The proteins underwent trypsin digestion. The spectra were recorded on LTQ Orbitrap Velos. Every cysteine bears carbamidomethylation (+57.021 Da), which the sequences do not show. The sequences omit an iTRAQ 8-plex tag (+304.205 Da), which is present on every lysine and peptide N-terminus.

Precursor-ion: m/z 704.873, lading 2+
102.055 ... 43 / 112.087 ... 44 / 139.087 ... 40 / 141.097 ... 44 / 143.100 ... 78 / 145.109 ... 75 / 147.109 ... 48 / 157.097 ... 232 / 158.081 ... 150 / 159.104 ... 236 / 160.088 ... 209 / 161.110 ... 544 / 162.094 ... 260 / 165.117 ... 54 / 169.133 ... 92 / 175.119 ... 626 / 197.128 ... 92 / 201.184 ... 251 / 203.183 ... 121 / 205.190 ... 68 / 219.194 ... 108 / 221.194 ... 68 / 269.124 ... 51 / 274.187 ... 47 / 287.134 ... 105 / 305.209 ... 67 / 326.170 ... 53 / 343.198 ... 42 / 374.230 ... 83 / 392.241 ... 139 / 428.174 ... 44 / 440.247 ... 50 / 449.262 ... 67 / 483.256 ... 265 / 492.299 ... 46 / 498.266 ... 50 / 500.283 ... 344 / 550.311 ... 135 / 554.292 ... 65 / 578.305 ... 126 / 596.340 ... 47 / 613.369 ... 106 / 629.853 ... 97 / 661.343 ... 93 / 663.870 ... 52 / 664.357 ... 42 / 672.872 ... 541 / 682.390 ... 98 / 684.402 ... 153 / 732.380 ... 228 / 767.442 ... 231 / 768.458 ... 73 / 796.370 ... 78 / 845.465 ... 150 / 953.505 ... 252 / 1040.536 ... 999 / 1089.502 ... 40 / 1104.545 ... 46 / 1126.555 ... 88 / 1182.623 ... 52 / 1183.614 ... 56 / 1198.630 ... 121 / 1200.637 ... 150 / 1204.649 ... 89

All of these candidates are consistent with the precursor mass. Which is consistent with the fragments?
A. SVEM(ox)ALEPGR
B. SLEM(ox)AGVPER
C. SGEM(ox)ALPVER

C (SGEM(ox)ALPVER). Matching b and y ions: 2 for A, 3 for B and 8 for C.

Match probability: 0.99
Peak assignments:
- 102.055: imm E
- 112.087: imm R-NH3
- 175.119: y1
- 287.134: y2-NH3
- 305.209: cleaved tag
- 326.170: int PVE
- 392.241: b1
- 449.262: b2
- 483.256: y4-NH3
- 500.283: y4
- 550.311: a3
- 578.305: b3
- 596.340: y5-NH3
- 613.369: y5
- 661.343: b4-CH4SO
- 672.872: prec-CH4SO^2
- 684.402: y6
- 732.380: b5-CH4SO
- 767.442: y7-CH4SO
- 796.370: b5
- 845.465: b6-CH4SO
- 953.505: y9-CH4SO